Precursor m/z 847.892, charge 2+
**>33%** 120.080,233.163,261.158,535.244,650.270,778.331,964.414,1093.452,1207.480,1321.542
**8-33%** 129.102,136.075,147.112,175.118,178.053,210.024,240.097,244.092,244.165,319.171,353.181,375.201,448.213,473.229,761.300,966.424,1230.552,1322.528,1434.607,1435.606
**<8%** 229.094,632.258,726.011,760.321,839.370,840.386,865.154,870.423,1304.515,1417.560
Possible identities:
* IFINNEWQN(deam)SESGR (very high)
Calculated monoisotopic mass: 1693.7696 Da
Intensity explained: 81%
Protein: Retinal dehydrogenase 2 (ALDH1A2, O94788)
Taxon: Homo sapiens
Measured neutral mass: 1693.769 Da
Matched peaks: 261.158 = b2; 650.270 = y6; 535.244 = y5; 233.163 = a2; 964.414 = y8; 120.080 = imm(F); 778.331 = y7; 1321.542 = y11; 1207.480 = y10; 1093.452 = y9; 1435.606 = y12 isotope; 319.171 = y3; 1434.607 = y12; 175.118 = y1; 761.300 = y7-NH3; 244.092 = int. NE; 448.213 = y4; 1230.552 = b10-NH3; 375.201 = int. FIN; 839.370 = prec-NH3++; 760.321 = y7-H2O; 229.094 = int. NN; 1304.515 = y11-NH3; 632.258 = y6-H2O

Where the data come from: The sample was sourced from Homo sapiens. The peptides come from proteins digested with trypsin. These are HCD spectra.